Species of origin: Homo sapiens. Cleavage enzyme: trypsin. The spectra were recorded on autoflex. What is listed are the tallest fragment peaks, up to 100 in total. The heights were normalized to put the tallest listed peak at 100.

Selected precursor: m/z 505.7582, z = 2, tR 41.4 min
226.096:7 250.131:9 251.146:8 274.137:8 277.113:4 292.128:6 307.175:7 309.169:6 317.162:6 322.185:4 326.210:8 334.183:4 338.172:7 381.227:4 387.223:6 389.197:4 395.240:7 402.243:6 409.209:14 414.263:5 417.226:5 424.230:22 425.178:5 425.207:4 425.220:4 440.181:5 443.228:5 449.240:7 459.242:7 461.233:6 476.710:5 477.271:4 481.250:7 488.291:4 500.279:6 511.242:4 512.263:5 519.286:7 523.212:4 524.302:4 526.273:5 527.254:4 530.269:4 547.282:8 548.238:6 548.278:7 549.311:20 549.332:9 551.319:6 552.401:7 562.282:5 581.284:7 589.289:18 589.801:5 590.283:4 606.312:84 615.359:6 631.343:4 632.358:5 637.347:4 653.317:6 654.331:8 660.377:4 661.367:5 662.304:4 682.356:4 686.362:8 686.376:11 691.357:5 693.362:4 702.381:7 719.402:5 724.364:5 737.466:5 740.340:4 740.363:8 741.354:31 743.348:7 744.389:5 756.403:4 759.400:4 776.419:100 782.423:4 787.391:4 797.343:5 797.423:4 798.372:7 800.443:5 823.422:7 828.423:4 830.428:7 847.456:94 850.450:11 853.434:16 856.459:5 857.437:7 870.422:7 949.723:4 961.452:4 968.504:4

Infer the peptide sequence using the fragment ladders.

The 2+ precursor ion, m/z 505.7582, has neutral mass 1009.502 Da.

y ions: C-terminus first, starting mass water plus a proton (19.018):
y2 322.185: +303.167 = tentatively F + R, order unknown
y3 459.242: +137.057 = H
y4 606.312: +147.070 = F
y5 719.402: +113.090 = L/I
y6 776.419: +57.017 = G
y7 847.456: +71.037 = A
From the end of the y ladder to the whole peptide (MH+): 163.05 = Y

Sequence with mass gaps: YAGLFH[gap 303.167]. Each L may be isoleucine.

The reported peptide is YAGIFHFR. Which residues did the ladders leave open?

303.167 Da is FR, whose residues add up to 303.170.
The whole peptide comes to 1009.513 Da, against 1009.502 measured.

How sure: 99%
Fragment ions:
292.128	b(3)
322.185	y(2)
424.230	y(7)^2
459.242	y(3)
589.289	y(4)-NH3
606.312	y(4)
702.381	y(5)-NH3
719.402	y(5)
759.400	y(6)-NH3
776.419	y(6)
830.428	y(7)-NH3
847.456	y(7)